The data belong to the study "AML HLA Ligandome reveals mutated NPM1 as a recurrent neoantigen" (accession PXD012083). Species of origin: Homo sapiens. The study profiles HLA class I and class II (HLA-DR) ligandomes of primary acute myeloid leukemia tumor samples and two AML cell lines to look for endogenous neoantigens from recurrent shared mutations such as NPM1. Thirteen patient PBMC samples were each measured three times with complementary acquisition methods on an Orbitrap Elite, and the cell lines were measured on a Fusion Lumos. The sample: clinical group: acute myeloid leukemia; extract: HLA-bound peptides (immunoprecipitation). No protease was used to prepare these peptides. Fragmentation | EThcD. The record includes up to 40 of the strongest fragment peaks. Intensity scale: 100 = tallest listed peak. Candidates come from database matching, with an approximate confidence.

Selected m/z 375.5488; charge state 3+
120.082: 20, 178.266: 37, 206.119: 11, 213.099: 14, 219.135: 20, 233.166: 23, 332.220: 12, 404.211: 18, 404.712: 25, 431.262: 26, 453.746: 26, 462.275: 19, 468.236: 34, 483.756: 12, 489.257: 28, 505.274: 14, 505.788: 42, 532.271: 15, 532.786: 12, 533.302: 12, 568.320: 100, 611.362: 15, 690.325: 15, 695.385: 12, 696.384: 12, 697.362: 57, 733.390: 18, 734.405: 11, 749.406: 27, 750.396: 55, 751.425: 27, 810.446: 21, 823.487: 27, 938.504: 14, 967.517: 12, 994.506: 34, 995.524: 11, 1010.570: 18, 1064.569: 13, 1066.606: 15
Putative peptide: VADKHELLSL (confidence 99%)
Chemical formula: C50H85N13O16
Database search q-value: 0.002
From protein: Eukaryotic translation initiation factor 3 subunit H (EIF3H, O15372)
Location: 224-233
Neutral mass: 1123.625 Da
Residues the ladder does not order: none
Annotated peaks:
120.082: 20 (?), 178.266: 37 (?), 206.119: 11 (?), 213.099: 14 (?), 219.135: 20 (y(2)), 233.166: 23 (?), 332.220: 12 (y(3)), 404.211: 18 (?), 404.712: 25 (?), 431.262: 26 (c(4)), 453.746: 26 (?), 462.275: 19 (c(8)^2+), 468.236: 34 (?), 483.756: 12 (?), 489.257: 28 (?), 505.274: 14 (z(9)^2+), 505.788: 42 (c(9)^2+), 532.271: 15 (?), 532.786: 12 (?), 533.302: 12 (?), 568.320: 100 (c(5)), 611.362: 15 (?), 690.325: 15 (?), 695.385: 12 (z(6)), 696.384: 12 (?), 697.362: 57 (c(6)), 733.390: 18 (?), 734.405: 11 (?), 749.406: 27 (?), 750.396: 55 (?), 751.425: 27 (?), 810.446: 21 (c(7)), 823.487: 27 (z(7)), 938.504: 14 (z(8)), 967.517: 12 (?), 994.506: 34 (?), 995.524: 11 (?), 1010.570: 18 (c(9)), 1064.569: 13 (?), 1066.606: 15 (?)